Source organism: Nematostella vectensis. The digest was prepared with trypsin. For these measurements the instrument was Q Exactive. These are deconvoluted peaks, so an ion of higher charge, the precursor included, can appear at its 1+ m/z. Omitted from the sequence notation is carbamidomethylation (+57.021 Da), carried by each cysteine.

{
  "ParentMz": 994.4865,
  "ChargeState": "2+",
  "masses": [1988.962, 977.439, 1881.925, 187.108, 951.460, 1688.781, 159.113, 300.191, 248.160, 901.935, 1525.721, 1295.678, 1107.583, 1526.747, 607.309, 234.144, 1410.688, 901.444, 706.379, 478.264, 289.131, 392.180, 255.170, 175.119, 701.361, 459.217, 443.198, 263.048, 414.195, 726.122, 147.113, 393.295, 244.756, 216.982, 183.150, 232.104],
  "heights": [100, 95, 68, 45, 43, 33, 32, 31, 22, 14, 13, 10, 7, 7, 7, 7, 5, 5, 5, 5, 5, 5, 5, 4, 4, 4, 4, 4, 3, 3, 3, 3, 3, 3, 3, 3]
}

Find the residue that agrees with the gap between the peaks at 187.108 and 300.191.
The gap equals 113.083 and corresponds to leucine or isoleucine (L/I), which has a residue mass of 113.084.

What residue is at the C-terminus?
Lysine (K).

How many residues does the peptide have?
17 amino acid residues.

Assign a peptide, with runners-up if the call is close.
SVLYDDSTICKVEMVTK (confident)

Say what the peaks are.
147.113: y1; 159.113: a2; 187.108: b2; 248.160: y2; 300.191: b3; 392.180: internal LYD; 478.264: y4; 607.309: y5; 706.379: y6; 901.444: y15(2+); 1107.583: y9; 1295.678: y11; 1410.688: y12; 1525.721: y13; 1688.781: y14

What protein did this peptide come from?
Proteasome subunit alpha type (NEMVEDRAFT_v1g165493, A7S263), residues 53 to 69.